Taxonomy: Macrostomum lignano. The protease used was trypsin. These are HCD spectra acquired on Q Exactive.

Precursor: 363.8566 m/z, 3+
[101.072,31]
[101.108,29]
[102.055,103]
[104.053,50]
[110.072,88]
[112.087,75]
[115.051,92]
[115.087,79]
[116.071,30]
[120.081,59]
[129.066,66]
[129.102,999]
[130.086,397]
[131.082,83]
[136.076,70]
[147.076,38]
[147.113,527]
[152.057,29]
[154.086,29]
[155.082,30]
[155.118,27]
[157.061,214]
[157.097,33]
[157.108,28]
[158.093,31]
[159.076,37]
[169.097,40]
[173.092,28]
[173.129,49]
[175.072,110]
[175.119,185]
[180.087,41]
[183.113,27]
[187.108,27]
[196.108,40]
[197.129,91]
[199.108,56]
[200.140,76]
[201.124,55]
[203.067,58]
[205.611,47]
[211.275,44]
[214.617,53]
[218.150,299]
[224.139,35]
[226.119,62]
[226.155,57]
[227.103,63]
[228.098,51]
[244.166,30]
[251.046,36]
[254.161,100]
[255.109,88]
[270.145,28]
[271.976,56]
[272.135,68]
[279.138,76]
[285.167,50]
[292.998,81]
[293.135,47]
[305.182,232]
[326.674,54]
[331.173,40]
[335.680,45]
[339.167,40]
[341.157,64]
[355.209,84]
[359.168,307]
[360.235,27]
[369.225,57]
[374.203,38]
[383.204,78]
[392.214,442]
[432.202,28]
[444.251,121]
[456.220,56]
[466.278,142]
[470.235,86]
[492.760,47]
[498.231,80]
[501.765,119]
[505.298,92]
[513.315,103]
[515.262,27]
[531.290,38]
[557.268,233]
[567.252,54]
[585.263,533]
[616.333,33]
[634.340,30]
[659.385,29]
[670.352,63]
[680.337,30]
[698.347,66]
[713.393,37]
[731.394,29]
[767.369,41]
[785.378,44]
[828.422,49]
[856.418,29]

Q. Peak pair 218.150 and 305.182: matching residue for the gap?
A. Measured gap 87.032 versus residue mass 87.032: a match to serine (S).

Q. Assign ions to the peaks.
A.
y1 +K: 147.113
y2 +A: 218.150
y3 +S: 305.182
y4 +S: 392.214
y5 +L: 505.298
y6 +E: 634.340
y7 +P: 731.394
y8^2+ +R: 444.251
y9^2+ +D: 501.765
b2 +SD: 203.067
b3 +R: 359.168
b3^2+: 180.087
b4 +P: 456.220
b5 +E: 585.263
b5^2+: 293.135
b6 +L: 698.347
b7 +S: 785.378
y1-H2O: 129.102
y1-NH3: 130.086
y2-H2O: 200.140
y2-NH3: 201.124
y4-H2O: 374.203
y6-H2O: 616.333
y9-H2O^2+: 492.760
b3-H2O: 341.157
b5-H2O: 567.252
b6-H2O: 680.337
b7-H2O: 767.369
a2: 175.072
a3: 331.173
a5: 557.268
a6: 670.352
int(SA-CO): 131.082
int(SA): 159.076
int(PE-CO): 199.108
int(PE): 227.103
int(RP): 254.161
int(DR): 272.135
int(RPE): 383.204
int(DRPE): 498.231
imm(K): 101.108
imm(E): 102.055
imm(R-NH3): 112.087

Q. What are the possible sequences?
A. SDRPELSSAK
Certainty: 0.99
Lower-ranked matches: -

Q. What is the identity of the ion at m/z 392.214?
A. The peak at m/z 392.214 is y4: the last 4 residues (SSAK), charge 1+.

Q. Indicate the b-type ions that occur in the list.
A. b2, b3, b4, b5, b6 and b7.

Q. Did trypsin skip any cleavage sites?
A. There are none.

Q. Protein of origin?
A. Electron transfer flavoprotein alpha/beta-subunit N-terminal domain-containing protein (BOX15_Mlig014121g3, A0A267G3A3), residues 273 to 282 (other genes whose proteins hold it: 2).